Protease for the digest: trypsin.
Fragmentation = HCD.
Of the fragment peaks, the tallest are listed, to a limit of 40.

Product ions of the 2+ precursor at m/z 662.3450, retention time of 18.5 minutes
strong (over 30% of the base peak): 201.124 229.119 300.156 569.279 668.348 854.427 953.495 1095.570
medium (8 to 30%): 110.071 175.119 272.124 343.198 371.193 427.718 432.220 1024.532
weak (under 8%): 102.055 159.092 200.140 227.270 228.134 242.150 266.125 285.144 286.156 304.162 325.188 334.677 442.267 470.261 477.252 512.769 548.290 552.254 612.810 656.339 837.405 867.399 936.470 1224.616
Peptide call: VEAAVWVHQER
Confidence in the match: very strong
Mods: none
Elemental formula: C59H90N18O17
Calculated mass: 1322.6731 Da
Error: +1.7 ppm
Cleavages seen: 10 of 10
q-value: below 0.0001
Assigned peaks:
  175.119 y1+
  304.162 y2+
  432.220 y3+
  569.279 y4+
  668.348 y5+
  334.677 y5++
  854.427 y6+
  427.718 y6++
  953.495 y7+
  477.252 y7++
  1024.532 y8+
  512.769 y8++
  1095.570 y9+
  548.290 y9++
  1224.616 y10+
  612.810 y10++
  229.119 b2+
  300.156 b3+
  371.193 b4+
  470.261 b5+
  656.339 b6+
  552.254 y4-NH3+
  837.405 y6-NH3+
  936.470 y7-NH3+
  201.124 a2+
  343.198 a4+
  442.267 a5+
  242.150 internal-AAV
  266.125 internal-HQ
  272.124 internal-EAA
  286.156 internal-VW
  102.055 E immonium
  110.071 H immonium
  159.092 W immonium